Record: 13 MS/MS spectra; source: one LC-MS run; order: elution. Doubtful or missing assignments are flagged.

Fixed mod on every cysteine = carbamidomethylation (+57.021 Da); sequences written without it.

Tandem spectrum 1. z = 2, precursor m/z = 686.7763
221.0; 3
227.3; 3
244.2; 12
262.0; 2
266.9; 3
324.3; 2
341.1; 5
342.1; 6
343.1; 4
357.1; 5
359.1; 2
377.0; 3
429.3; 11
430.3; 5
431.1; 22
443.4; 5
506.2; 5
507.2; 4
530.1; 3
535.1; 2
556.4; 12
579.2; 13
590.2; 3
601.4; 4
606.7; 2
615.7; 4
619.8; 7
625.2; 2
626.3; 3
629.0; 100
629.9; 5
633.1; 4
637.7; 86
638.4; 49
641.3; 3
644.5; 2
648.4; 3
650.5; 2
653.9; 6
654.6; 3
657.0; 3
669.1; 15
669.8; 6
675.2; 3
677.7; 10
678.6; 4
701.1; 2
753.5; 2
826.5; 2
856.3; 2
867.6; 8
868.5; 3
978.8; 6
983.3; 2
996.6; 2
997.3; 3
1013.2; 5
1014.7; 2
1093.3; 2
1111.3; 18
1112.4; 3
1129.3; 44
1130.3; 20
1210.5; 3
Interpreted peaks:
244.2  y2 +PK
556.4  y5 +PSK
867.6  y8 +GSS(ph)
996.6  y9 +E
262.0  b2 +TC
377.0  b3 +D
506.2  b4 +E
1129.3  b10
359.1  b3-H2O
983.3  b9-H2O
1111.3  y10 or b10-H2O
637.7  p-H3PO4++
677.7  p-H2O++
868.5  y8 M+1
1130.3  b10 M+1
Candidate: TCDEGSS(ph)PSKPK, probability 0.90 / TCDEGSSPS(ph)KPK, probability 0.05

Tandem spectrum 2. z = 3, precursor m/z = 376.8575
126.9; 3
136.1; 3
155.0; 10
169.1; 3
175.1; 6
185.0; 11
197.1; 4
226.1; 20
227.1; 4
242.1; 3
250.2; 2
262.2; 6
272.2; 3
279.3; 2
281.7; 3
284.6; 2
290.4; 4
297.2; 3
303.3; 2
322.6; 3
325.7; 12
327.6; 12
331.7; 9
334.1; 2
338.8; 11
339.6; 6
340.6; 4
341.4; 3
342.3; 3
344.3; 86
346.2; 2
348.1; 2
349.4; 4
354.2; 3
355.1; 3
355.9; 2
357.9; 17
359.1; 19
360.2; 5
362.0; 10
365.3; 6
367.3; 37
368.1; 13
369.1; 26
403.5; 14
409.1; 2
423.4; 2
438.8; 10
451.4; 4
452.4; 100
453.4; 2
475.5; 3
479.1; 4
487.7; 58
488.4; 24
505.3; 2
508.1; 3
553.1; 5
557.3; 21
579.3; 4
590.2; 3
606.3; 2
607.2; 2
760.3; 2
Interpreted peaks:
175.1  y1 +R
272.2  y2 +P
369.1  y3 +P
185.0  y3++
452.4  y7++
487.7  y8++ +A
325.7  y8+++
357.9  y9+++ +P
155.0  b2 +GP
579.3  b6
760.3  b7 +T(ph)
438.8  y8-H3PO4++
331.7  b7-H3PO4++
226.1  b3 or b5++
403.5  y7-H3PO4++ or y6++
344.3  p-H3PO4+++
Candidate: GPAPQKT(ph)PPR, probability 0.99

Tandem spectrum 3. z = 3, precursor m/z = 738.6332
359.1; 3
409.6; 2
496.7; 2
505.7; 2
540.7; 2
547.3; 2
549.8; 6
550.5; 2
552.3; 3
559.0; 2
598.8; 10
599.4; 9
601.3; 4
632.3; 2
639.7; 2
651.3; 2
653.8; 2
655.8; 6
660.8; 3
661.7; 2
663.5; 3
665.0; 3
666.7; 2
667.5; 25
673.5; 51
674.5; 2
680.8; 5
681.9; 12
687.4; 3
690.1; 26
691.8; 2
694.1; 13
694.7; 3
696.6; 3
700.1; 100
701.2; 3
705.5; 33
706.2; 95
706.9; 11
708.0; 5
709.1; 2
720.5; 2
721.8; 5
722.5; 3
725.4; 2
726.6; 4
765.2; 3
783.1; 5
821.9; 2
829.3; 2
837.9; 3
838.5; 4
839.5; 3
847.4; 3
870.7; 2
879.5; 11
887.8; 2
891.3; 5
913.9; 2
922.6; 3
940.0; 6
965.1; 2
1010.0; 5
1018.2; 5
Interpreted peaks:
359.1  y3 +PSR
598.8  y10++
940.0  y16++
552.3  b5
1018.2  b9
837.9  b15++
847.4  y15-H3PO4++
667.5  b13-H3PO4++
879.5  b16-H3PO4++
706.2  p-H3PO4+++
Candidate: (pyro)-QSHSESS(ph)PDGEVKSRT(ph)PSR, probability 0.35 / (pyro)-QSHSES(ph)SPDGEVKSRT(ph)PSR, probability 0.25 / (pyro)-QSHSESS(ph)PDGEVKS(ph)RTPSR, probability 0.10 / (pyro)-QSHSES(ph)SPDGEVKS(ph)RTPSR, probability 0.05 / another sequence or form, probability 0.25

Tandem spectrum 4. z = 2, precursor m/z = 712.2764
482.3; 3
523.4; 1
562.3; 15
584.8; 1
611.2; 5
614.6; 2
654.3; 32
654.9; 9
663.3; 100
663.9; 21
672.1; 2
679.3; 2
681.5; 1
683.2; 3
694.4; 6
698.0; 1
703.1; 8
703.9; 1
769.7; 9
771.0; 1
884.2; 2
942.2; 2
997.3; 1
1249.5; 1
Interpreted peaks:
482.3  y4
654.3  y6 +GD
884.2  y8 +DD
611.2  y11++ +GS(ph)L
654.9  b6
942.2  b9 +DGD
562.3  y11-H3PO4++
672.1  b7-H3PO4
663.3  p-H3PO4++
703.1  p-H2O++
Candidate: SDGS(ph)LDDGDGIHR, probability 0.98

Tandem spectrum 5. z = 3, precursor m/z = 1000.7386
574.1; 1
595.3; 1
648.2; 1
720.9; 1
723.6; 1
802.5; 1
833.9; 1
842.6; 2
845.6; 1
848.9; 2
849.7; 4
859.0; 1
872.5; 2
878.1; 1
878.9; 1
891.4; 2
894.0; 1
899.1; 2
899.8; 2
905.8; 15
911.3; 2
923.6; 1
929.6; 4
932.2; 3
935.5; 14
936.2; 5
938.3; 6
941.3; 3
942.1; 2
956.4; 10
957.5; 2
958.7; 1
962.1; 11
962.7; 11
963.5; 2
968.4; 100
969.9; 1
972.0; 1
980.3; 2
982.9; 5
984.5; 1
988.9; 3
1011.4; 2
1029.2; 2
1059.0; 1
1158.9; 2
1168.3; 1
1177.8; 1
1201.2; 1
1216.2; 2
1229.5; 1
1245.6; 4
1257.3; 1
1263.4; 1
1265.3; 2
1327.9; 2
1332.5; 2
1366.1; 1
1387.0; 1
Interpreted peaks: none made
Candidate: none found

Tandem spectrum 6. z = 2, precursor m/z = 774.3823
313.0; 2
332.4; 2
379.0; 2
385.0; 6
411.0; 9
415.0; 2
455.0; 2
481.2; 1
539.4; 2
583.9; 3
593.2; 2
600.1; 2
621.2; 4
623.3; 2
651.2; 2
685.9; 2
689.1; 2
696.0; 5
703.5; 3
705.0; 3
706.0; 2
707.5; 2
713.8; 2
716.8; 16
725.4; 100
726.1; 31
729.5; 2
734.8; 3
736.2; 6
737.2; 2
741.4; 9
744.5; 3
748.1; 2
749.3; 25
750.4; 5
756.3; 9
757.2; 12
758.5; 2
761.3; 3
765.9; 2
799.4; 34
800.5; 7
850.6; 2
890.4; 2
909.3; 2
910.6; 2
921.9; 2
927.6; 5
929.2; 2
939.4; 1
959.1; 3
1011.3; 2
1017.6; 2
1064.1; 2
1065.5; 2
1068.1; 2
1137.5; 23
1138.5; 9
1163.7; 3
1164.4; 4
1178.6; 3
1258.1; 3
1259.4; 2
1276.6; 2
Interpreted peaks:
385.0  y3 +IPR
799.4  y7
927.6  y8 +Q
1137.5  y10 +PL
411.0  b3 +SRS(ph)
621.2  b5 +PL
749.3  b6 +Q
313.0  b3-H3PO4
651.2  b6-H3PO4
929.2  b8-H2O
1065.5  b10-H3PO4
1178.6  b11-H3PO4
593.2  a5
725.4  p-H3PO4++
750.4  b6 M+1
800.5  y7 M+1
1138.5  y10 M+1
Candidate: SRS(ph)PLQPTSEIPR, probability 0.90 / S(ph)RSPLQPTSEIPR, probability 0.05

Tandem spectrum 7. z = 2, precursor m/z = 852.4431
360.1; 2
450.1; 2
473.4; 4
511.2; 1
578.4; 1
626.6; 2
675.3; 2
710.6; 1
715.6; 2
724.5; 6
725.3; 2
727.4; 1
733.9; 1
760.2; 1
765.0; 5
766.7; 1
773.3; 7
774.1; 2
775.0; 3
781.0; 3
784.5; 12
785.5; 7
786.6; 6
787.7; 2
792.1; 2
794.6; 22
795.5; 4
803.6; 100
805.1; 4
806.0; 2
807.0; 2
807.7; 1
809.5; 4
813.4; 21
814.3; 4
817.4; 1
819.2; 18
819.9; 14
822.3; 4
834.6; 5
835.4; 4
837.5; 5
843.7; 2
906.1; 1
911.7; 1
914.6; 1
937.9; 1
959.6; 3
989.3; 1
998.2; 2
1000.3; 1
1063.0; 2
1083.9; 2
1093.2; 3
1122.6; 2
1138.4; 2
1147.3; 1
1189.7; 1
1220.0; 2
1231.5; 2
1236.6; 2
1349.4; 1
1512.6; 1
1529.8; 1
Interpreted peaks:
473.4  y4
784.5  y7 +PTI
1236.6  y11
675.3  y12++ +I
773.3  y14++ +PV
724.5  y14-H3PO4++
822.3  b9-H3PO4
803.6  p-H3PO4++
785.5  y7 M+1
Candidate: SAPVINNGS(ph)PTILGKR, probability 0.98

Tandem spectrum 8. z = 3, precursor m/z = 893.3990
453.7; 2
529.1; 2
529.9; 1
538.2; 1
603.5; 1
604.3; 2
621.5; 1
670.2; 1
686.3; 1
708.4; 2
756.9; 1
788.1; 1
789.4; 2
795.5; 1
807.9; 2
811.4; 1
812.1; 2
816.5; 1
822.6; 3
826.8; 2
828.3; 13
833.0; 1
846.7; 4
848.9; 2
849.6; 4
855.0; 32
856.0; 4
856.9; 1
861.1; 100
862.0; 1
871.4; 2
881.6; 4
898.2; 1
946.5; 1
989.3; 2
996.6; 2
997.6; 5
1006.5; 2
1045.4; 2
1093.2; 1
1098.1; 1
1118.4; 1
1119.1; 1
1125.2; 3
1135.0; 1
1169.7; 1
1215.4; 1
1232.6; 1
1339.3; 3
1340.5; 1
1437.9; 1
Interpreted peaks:
871.4  y8
1339.3  y12
996.6  y19++
855.0  b17-H3PO4++
1125.2  b22-H3PO4++
861.1  p-H3PO4+++
1340.5  y12 M+1
Candidate: ITVEKDPDSALGIS(ph)DGETS(ph)PSSKGK, probability 0.75 / ITVEKDPDSALGIS(ph)DGET(ph)SPSSKGK, probability 0.05 / ITVEKDPDSALGIS(ph)DGETSPSS(ph)KGK, probability 0.05 / another sequence or form, probability 0.15

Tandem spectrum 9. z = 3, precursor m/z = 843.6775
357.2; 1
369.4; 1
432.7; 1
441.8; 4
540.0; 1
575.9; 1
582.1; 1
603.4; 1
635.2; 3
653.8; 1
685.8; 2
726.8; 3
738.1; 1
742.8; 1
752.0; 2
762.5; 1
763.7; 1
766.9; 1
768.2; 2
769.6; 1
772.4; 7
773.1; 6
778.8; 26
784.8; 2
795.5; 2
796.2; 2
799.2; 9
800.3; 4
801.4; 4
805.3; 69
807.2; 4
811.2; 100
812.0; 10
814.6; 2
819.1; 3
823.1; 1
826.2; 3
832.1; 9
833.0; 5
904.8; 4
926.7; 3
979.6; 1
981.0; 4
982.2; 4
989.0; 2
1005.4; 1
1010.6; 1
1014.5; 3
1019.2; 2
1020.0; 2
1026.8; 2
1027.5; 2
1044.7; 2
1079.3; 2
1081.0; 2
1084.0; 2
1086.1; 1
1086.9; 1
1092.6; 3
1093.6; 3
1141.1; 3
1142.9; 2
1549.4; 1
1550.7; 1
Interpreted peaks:
773.1  y19+++
726.8  b13++
904.8  y16-H3PO4++
1092.6  b19-H3PO4++
811.2  p-H3PO4+++
Candidate: (pyro)-QTRS(ph)SGSETEQVVDFS(ph)DRETK, probability 0.30 / (pyro)-QTRSS(ph)GSETEQVVDFS(ph)DRETK, probability 0.30 / (pyro)-QTRS(ph)SGSET(ph)EQVVDFSDRETK, probability 0.05 / (pyro)-QTRSS(ph)GSET(ph)EQVVDFSDRETK, probability 0.05 / another sequence or form, probability 0.30

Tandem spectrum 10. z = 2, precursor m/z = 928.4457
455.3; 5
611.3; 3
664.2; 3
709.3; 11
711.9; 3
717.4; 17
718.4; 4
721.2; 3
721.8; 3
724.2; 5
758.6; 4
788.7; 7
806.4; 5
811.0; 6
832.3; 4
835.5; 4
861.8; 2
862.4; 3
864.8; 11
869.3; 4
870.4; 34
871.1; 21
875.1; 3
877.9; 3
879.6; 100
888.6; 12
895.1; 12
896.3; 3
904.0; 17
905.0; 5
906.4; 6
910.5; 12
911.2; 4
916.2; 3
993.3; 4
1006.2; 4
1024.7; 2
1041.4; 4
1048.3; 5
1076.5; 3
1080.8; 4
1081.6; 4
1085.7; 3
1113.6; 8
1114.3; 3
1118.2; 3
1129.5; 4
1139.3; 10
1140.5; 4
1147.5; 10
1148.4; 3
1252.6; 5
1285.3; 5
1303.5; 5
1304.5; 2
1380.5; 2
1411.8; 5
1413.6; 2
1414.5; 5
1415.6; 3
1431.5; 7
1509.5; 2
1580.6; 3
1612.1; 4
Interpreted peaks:
717.4  y6
832.3  y7 +D
1147.5  y10 +TLT
1303.5  y12 +GV
709.3  b6
1139.3  b10
1252.6  b11 +L
1580.6  b14 +QEA
1129.5  y10-H2O
1413.6  y13-H2O
455.3  b4-H3PO4
611.3  b6-H3PO4
906.4  b8-NH3
1041.4  b10-H3PO4
1411.8  b13-H3PO4
879.6  p-H3PO4++
718.4  y6 M+1
1140.5  b10 M+1
1148.4  y10 M+1
1304.5  y12 M+1
Candidate: RS(ph)TQGVTLTDLQEAEK, probability 0.70 / RST(ph)QGVTLTDLQEAEK, probability 0.30

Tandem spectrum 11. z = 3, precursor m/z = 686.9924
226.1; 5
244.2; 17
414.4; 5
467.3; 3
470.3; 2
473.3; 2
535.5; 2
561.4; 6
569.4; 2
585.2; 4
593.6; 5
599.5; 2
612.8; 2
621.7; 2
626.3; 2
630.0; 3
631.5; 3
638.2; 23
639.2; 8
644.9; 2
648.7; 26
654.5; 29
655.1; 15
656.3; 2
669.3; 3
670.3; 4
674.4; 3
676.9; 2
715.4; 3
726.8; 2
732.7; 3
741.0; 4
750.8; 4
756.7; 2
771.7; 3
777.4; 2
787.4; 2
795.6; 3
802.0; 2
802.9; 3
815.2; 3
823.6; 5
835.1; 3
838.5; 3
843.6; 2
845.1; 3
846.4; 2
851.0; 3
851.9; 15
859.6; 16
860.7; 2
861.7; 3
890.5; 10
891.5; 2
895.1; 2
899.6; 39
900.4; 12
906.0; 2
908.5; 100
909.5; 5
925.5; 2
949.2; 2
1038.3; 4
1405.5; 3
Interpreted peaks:
244.2  y2 +PK
414.4  y4 +GI
561.4  y5 +F
777.4  y7 +SE
631.5  y11++
795.6  y14++ +TIN
470.3  b4
823.6  b14++
851.9  b15++ +G
908.5  b16++ +I
226.1  y2-H2O
535.5  b10-H3PO4++
802.9  b15-H3PO4++
859.6  b16-H3PO4++
899.6  b16-H2O++
654.5  p-H3PO4+++
Candidate: KIVETINS(ph)DSDSEFGIPK, probability 0.55 / KIVETINSDS(ph)DSEFGIPK, probability 0.30 / KIVET(ph)INSDSDSEFGIPK, probability 0.05

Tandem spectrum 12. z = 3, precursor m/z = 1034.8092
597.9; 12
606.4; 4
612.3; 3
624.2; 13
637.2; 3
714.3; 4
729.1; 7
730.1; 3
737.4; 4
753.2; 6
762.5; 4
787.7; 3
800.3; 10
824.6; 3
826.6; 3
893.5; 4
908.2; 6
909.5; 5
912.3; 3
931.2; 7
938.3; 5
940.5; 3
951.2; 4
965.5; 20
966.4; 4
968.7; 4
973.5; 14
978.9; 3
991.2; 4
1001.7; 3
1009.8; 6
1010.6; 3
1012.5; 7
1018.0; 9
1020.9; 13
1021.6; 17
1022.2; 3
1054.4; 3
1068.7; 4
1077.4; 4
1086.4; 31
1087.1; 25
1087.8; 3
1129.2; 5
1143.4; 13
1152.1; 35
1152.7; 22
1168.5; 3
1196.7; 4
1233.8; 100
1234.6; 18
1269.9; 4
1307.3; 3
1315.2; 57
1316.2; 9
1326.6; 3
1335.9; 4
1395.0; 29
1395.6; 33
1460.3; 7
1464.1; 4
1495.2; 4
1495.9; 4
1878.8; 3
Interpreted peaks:
624.2  y5
737.4  y6 +L
938.3  y8 +NS
612.3  y11++ +TLA
826.6  y15++
908.2  y16++ +Y
965.5  y17++ +D
1086.4  y19++ +LE
1152.1  y20++ +M
1233.8  y21++ +Y
1315.2  y22++ +Y
1395.0  y23++ +C
973.5  y24+++ +E
1495.2  y25++ +A
637.2  b5
800.3  b6 +Y
931.2  b7 +M
940.5  b15++
1020.9  y18-H2O++
1143.4  y20-H2O++ or y20-NH3++
Candidate: LAECYYMLEDYEGLETLANSLPENHK, probability 0.99

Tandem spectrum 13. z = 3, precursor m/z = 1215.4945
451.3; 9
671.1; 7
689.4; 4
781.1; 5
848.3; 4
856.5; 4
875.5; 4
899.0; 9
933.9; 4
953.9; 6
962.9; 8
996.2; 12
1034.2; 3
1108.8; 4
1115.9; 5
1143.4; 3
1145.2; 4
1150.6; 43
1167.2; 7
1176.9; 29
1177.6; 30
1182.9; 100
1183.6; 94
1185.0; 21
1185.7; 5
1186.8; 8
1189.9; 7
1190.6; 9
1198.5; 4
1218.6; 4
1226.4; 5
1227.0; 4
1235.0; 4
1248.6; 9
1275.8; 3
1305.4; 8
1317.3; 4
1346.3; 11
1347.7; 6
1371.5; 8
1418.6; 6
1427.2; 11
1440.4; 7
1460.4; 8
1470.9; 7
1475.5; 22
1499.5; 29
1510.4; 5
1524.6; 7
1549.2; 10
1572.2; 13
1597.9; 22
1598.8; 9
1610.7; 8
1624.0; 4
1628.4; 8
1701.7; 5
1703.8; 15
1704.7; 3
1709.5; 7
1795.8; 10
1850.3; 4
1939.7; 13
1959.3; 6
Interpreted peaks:
1795.8  y15
962.9  y16++ +E
1226.4  y20++
1347.7  y22++ +NE
1597.9  y26++
1703.8  y28++ +IV
451.3  b4
1198.5  b20++
1499.5  b25++
856.5  y7-H2O
953.9  y16-H2O++
1176.9  y20-H3PO4++
1475.5  y25-H3PO4++
1939.7  b17-H3PO4
1182.9  p-H3PO4+++
Candidate: THIVFAS(ph)DNES(ph)ETEETSTQEQSCPEKELMK, probability 0.40 / THIVFAS(ph)DNESET(ph)EETSTQEQSCPEKELMK, probability 0.15 / THIVFAS(ph)DNESETEETS(ph)TQEQSCPEKELMK, probability 0.10 / THIVFAS(ph)DNESETEETSTQEQS(ph)CPEKELMK, probability 0.05 / another sequence or form, probability 0.30

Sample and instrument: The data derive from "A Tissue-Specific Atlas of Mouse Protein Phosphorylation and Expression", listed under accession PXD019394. Sample: Mus musculus. The sample: run type: fraction series; material: testis; extract: phosphopeptides, SCX-IMAC enrichment; fraction: 9. Protein cleavage by trypsin. Fragmentation: CID; instrument: LTQ Orbitrap. Fragments were measured at unit resolution, so match them within 0.5 m/z.